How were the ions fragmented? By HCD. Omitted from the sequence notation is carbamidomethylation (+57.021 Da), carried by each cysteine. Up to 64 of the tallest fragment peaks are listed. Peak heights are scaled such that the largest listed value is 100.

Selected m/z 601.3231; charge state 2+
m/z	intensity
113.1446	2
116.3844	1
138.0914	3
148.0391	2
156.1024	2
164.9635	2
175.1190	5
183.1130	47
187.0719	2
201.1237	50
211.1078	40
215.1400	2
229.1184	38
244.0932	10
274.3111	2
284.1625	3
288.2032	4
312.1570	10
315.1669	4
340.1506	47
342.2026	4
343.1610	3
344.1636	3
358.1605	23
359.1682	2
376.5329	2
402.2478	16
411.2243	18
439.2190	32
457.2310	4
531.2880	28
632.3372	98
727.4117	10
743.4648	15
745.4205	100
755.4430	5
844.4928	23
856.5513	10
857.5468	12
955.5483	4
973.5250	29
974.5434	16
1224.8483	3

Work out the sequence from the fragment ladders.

The precursor ion at m/z 601.3231 carries charge 2+, so its neutral mass is 1200.632 Da.

We read the y series from the C-terminus, starting from water plus a proton (19.018):
y1 175.1190: +156.1012 = R
y2 288.2032: +113.0842 = L/I
y3 402.2478: +114.0446 = N
y4 531.2880: +129.0402 = E
y5 632.3372: +101.0492 = T
y6 745.4205: +113.0833 = L/I
y7 844.4928: +99.0723 = V
y8 973.5250: +129.0322 = E
Delta mass, final y ion to intact peptide (MH+): 228.11 = tentatively D + L/I, or E + V, order unknown

b series, N-terminal end first, starting from the mass of a proton (1.007):
b2 229.1184: +228.1111 = tentatively D + L/I, or E + V, or M + P, order unknown
b3 358.1605: +129.0421 = E
b4 457.2310: +99.0705 = V

Combined: {228.1111}EVLTENLR. These steps give only the mass of each gap. L stands for leucine or isoleucine, which have the same mass.

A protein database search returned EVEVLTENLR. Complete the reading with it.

EV weighs 228.111, for the gap of 228.1111.
Calculated mass 1200.635 Da; observed 1200.632 Da.

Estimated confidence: 99%
Fragment assignments: {"175.1190": "y1", "288.2032": "y2", "402.2478": "y3", "531.2880": "y4", "632.3372": "y5", "745.4205": "y6", "844.4928": "y7", "973.5250": "y8", "229.1184": "b2", "358.1605": "b3", "457.2310": "b4", "727.4117": "y6-H2O", "211.1078": "b2-H2O", "340.1506": "b3-H2O", "439.2190": "b4-H2O", "201.1237": "a2", "215.1400": "internal-LT", "244.0932": "internal-EN", "342.2026": "internal-EVL"}